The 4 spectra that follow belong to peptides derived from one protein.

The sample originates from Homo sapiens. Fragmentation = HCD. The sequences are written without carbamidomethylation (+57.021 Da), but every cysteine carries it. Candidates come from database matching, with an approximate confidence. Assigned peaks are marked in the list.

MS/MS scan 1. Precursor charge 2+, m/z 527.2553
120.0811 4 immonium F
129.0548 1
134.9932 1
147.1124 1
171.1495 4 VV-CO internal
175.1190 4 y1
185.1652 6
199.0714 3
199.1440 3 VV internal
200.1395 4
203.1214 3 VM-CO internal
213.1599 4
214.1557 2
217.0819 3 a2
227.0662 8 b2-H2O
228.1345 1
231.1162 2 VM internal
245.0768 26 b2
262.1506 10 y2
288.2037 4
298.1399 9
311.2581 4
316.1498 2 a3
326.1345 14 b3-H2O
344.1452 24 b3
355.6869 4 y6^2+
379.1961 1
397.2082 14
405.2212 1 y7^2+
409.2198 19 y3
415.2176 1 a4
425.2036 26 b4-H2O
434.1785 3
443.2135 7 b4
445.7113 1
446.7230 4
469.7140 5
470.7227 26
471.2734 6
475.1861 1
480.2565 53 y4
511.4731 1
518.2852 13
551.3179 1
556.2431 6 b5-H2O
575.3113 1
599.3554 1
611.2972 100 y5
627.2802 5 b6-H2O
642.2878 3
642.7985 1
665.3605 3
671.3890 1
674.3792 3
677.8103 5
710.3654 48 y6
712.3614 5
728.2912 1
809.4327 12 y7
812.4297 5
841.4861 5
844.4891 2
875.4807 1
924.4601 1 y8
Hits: {"EDVVMAFSR": "almost certain"}

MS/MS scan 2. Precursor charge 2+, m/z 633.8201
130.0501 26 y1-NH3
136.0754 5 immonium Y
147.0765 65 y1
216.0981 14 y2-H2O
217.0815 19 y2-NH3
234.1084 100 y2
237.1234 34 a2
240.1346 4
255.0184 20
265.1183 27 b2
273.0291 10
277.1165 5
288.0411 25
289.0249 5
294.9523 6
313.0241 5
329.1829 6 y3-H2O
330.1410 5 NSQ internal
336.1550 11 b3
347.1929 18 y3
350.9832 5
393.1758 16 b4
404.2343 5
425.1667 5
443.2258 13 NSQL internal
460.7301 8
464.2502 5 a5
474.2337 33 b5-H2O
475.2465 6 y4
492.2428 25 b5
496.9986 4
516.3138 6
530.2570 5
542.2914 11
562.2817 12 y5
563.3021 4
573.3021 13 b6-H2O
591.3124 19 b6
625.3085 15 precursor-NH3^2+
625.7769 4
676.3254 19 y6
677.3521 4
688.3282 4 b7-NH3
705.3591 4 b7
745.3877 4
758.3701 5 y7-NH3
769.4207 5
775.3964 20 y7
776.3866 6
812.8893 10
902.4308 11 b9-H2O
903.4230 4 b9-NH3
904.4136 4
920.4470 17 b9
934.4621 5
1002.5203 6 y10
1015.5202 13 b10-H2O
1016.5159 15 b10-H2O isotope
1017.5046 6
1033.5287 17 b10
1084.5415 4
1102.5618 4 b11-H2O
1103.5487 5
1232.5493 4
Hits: {"TYAGVVNSQLSQ": "almost certain"}

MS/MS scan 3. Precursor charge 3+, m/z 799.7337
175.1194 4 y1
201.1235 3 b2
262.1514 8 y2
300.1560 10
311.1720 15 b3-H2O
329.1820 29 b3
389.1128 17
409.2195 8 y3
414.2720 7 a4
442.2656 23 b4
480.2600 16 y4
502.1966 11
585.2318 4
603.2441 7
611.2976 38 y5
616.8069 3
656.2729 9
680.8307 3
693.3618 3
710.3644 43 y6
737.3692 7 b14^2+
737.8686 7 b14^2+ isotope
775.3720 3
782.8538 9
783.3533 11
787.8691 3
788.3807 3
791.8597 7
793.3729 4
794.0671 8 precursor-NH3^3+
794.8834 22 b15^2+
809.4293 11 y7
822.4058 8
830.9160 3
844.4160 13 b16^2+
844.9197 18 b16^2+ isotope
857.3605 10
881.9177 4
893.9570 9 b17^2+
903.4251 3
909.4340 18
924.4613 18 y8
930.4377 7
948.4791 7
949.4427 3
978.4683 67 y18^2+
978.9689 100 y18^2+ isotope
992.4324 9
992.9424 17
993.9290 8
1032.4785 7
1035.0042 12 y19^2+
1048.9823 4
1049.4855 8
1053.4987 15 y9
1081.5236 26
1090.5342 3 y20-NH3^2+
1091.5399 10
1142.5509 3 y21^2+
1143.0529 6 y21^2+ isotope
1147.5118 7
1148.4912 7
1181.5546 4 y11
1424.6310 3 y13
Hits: {"LSQLPPHSIDQGAEDVVMAFSR": "almost certain"}

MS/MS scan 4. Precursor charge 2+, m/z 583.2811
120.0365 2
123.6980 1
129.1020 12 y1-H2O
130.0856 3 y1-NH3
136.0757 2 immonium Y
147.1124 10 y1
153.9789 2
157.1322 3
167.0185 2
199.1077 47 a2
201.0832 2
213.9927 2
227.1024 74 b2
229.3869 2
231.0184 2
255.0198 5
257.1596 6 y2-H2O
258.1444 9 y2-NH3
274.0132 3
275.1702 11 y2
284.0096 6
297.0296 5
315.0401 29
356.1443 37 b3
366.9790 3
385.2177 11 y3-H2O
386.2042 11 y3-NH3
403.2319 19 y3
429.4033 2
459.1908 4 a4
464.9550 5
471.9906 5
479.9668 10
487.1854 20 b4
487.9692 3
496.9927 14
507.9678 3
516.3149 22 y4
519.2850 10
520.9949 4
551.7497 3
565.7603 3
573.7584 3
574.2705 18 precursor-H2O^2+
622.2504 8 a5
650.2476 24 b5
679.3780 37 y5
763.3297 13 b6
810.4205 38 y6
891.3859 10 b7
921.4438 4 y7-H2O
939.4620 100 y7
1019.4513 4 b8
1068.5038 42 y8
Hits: {"PEEMYIQQK": "almost certain"}

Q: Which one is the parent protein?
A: Beta-catenin-interacting protein 1 (CTNNBIP1, Q9NSA3).

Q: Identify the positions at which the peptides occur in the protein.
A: PEEMYIQQK (11-19), TYAGVVNSQLSQ (43-54), LSQLPPHSIDQGAEDVVMAFSR (52-73), EDVVMAFSR (65-73).

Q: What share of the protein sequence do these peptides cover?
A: Covered: 40 of 81 residues = 49%.